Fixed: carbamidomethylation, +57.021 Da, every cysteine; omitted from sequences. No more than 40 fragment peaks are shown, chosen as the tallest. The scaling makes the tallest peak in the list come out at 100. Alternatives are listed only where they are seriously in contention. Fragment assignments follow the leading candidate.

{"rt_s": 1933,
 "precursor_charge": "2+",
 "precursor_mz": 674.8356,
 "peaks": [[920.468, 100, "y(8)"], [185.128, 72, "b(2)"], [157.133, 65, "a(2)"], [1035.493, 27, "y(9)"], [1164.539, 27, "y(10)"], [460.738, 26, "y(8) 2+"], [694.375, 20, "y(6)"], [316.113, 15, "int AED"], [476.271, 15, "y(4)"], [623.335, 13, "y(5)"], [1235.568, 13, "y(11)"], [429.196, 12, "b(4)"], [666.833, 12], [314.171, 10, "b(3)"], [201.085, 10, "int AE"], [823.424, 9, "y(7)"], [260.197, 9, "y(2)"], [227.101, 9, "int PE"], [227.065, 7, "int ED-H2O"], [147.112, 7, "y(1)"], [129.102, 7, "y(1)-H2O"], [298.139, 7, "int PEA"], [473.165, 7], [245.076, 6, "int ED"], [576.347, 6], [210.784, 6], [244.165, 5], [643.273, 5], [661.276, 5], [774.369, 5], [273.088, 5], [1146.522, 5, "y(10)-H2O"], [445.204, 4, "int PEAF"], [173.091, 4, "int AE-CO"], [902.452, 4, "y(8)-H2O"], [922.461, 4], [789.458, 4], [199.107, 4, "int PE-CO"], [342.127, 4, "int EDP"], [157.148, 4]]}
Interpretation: LAEDPEAFSELK
Estimated probability: 0.99
PTMs: none
Calculated mass: 1347.6558 Da
Precursor mass error: +0.6 ppm
Intensity explained: 89%
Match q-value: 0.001
Specificity: one end was not made by the enzyme

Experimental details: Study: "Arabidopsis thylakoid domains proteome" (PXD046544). Sampled organism(s): Arabidopsis thaliana. Conditions of this sample: strain: Col-0; genotype: wild type; material: thylakoid grana fraction. Digestion protease: trypsin. Instrument and fragmentation method: Q Exactive, HCD.